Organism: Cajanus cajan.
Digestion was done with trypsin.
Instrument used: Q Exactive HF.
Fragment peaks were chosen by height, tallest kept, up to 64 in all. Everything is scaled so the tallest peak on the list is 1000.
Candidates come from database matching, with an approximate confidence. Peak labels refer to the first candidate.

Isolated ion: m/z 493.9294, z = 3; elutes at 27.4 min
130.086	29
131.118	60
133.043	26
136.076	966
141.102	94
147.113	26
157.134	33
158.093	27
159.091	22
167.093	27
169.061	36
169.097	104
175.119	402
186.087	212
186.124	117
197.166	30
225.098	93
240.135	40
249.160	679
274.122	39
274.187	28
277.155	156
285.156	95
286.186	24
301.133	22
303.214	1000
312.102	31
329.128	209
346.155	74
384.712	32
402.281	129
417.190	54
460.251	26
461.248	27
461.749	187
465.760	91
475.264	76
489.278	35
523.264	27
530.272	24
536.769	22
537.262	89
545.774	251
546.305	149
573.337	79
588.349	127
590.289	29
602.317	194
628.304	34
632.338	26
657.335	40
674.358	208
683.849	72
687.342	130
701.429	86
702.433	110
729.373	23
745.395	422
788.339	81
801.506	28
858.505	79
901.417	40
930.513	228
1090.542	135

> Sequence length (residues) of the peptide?
Its length is 12 residues.

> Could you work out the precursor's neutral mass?
From (m/z − 1.00728) × 3 we get 1478.766 Da.

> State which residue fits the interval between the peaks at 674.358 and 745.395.
They sit 71.037 apart, and that matches alanine (A) (residue mass 71.037).

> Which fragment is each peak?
[(175.119, "y1"), (303.214, "y2"), (475.264, "y4"), (546.305, "y5"), (674.358, "y6"), (745.395, "y7"), (930.513, "y8"), (465.760, "y8^2+"), (1090.542, "y9"), (545.774, "y9^2+"), (602.317, "y10^2+"), (683.849, "y11^2+"), (277.155, "b2"), (158.093, "y1-NH3"), (286.186, "y2-NH3"), (657.335, "y6-NH3"), (536.769, "y9-H2O^2+"), (537.262, "y9-NH3^2+"), (523.264, "b9-NH3^2+"), (249.160, "a2"), (274.122, "internal IC[Carbamidomethyl]"), (346.155, "internal C[Carbamidomethyl]K[Carbamidomethyl]"), (417.190, "internal C[Carbamidomethyl]K[Carbamidomethyl]A"), (530.272, "internal IC[Carbamidomethyl]K[Carbamidomethyl]A"), (133.043, "immonium C(cam)"), (136.076, "immonium Y")]

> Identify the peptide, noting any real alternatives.
LYIC[Carbamidomethyl]K[Carbamidomethyl]AQAGDKR 90%

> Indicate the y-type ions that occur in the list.
y1, y2, y4, y5, y6, y7, y8, y9, y10 and y11.